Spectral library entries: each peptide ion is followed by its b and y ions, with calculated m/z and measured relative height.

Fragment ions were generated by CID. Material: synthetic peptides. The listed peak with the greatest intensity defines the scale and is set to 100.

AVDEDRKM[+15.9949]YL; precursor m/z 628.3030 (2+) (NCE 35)
- 286.140 17 b3
- 295.165 25 y2
- 442.201 17 y3
- 481.224 33 b8²⁺
- 485.737 58 y7²⁺
- 530.209 58 b5
- 543.250 100 y8²⁺
- 562.756 83 b9²⁺
- 592.784 25 y9²⁺
- 686.310 17 b6
- 726.397 58 y5
- 814.405 75 b7
- 841.424 17 y6
- 961.441 25 b8
- 970.466 17 y7
- 1085.493 42 y8

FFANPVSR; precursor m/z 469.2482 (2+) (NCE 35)
- 175.119 2 y1
- 262.151 5 y2
- 295.144 46 b2
- 361.219 2 y3
- 366.181 15 b3
- 395.714 4 y7²⁺
- 458.272 43 y4
- 480.224 14 b4
- 572.315 27 y5
- 643.352 100 y6
- 676.345 2 b6
- 790.421 5 y7

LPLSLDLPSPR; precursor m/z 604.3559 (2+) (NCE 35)
- 211.144 14 b2
- 272.172 4 y2
- 324.228 9 b3
- 342.687 1 y6²⁺
- 359.204 5 y3
- 399.229 1 y7²⁺
- 411.260 14 b4
- 456.257 69 y4
- 499.287 6 y9²⁺
- 524.344 15 b5
- 547.814 100 y10²⁺
- 569.341 63 y5
- 639.371 35 b6
- 684.367 57 y6
- 752.455 15 b7
- 797.452 29 y7
- 849.508 6 b8
- 884.484 64 y8
- 936.540 3 b9
- 997.568 34 y9
- 1094.620 6 y10

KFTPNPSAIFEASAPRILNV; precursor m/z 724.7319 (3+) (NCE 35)
- 232.129 5 y2
- 345.213 2 y3
- 356.229 2 y6²⁺
- 377.218 1 b3
- 458.297 1 y4
- 470.782 2 y9²⁺
- 478.764 2 b9²⁺
- 535.304 3 y10²⁺
- 552.298 6 b10²⁺
- 588.314 3 b5
- 608.838 4 y11²⁺
- 614.398 2 y5
- 616.819 9 b11²⁺
- 652.338 28 b12²⁺
- 665.380 4 y12²⁺
- 695.854 29 b13²⁺
- 700.898 3 y13²⁺
- 711.451 98 y6
- 731.372 8 b14²⁺
- 772.399 1 b7
- 779.899 1 b15²⁺
- 782.488 14 y7
- 792.941 2 y15²⁺
- 843.436 2 b8
- 857.949 5 b16²⁺
- 869.520 14 y8
- 914.491 23 b17²⁺
- 940.557 5 y9
- 956.520 5 b9
- 971.033 100 b18²⁺
- 1028.055 32 b19²⁺
- 1069.600 3 y10
- 1103.588 1 b10
- 1216.668 2 y11
- 1232.631 2 b11

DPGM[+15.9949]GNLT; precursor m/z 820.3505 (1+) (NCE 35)
- 417.144 6 b4
- 474.165 3 b5
- 551.249 2 y5
- 588.208 14 b6
- 608.271 12 y6
- 701.292 100 b7
- 705.324 8 y7

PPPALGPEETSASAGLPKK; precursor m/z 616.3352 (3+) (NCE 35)
- 195.113 2 b2
- 350.721 3 y7²⁺
- 363.203 7 b4
- 372.261 17 y3
- 386.240 3 y8²⁺
- 429.756 4 y9²⁺
- 476.287 15 b5
- 480.280 7 y10²⁺
- 485.345 5 y4
- 533.308 7 b6
- 542.366 24 y5
- 544.801 3 y11²⁺
- 609.322 1 y12²⁺
- 657.849 5 y13²⁺
- 686.359 11 y14²⁺
- 700.435 27 y7
- 742.901 9 y15²⁺
- 759.404 8 b8
- 771.472 15 y8
- 778.420 5 y16²⁺
- 826.946 100 y17²⁺
- 858.504 13 y9
- 875.473 20 y18²⁺
- 888.446 13 b9
- 959.552 5 y10
- 989.494 4 b10
- 1076.526 2 b11
- 1147.563 2 b12
- 1362.654 2 b15
- 1475.738 2 b16

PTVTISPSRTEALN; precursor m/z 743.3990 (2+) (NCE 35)
- 246.145 1 y2
- 298.176 4 b3
- 395.706 2 y7²⁺
- 399.224 11 b4
- 446.225 2 y4
- 470.267 2 b9²⁺
- 487.749 2 y9²⁺
- 512.308 19 b5
- 520.790 2 b10²⁺
- 544.291 1 y10²⁺
- 547.272 2 y5
- 585.312 10 b11²⁺
- 594.815 8 y11²⁺
- 599.340 14 b6
- 620.830 41 b12²⁺
- 644.349 10 y12²⁺
- 677.372 48 b13²⁺
- 694.873 7 y13²⁺
- 696.393 2 b7
- 703.373 12 y6
- 783.425 1 b8
- 790.405 3 y7
- 887.458 58 y8
- 939.526 7 b9
- 974.490 100 y9
- 1040.573 3 b10
- 1087.574 18 y10
- 1169.616 8 b11
- 1188.622 19 y11
- 1240.653 9 b12
- 1287.690 8 y12
- 1353.737 2 b13
- 1388.738 2 y13

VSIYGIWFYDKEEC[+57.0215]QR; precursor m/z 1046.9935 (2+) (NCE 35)
- 463.208 8 y3
- 520.277 3 b5
- 564.243 1 y8²⁺
- 592.251 14 y4
- 633.361 4 b6
- 637.777 3 y9²⁺
- 721.293 19 y5
- 730.817 11 y10²⁺
- 751.372 2 b12²⁺
- 787.359 9 y11²⁺
- 815.870 24 y12²⁺
- 819.440 4 b7
- 849.388 70 y6
- 897.401 38 y13²⁺
- 953.943 15 y14²⁺
- 964.415 32 y7
- 966.508 7 b8
- 997.459 10 y15²⁺
- 1127.479 54 y8
- 1129.572 3 b9
- 1244.599 9 b10
- 1274.547 78 y9
- 1372.694 2 b11
- 1460.626 100 y10
- 1501.736 8 b12
- 1573.710 7 y11
- 1630.779 25 b13
- 1790.809 1 b14
- 1793.795 7 y13
- 1918.868 2 b15

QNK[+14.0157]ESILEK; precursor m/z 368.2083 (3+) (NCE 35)
- 147.113 11 y1
- 195.123 11 y3²⁺
- 243.109 3 b2
- 251.665 7 y4²⁺
- 257.635 15 b4²⁺
- 276.155 11 y2
- 295.181 4 y5²⁺
- 301.151 7 b5²⁺
- 357.693 8 b6²⁺
- 359.703 2 y6²⁺
- 389.239 100 y3
- 414.235 2 b7²⁺
- 430.758 10 y7²⁺
- 478.756 10 b8²⁺
- 487.779 18 y8²⁺
- 502.324 16 y4
- 514.262 2 b4
- 589.356 11 y5
- 601.294 6 b5
- 714.378 3 b6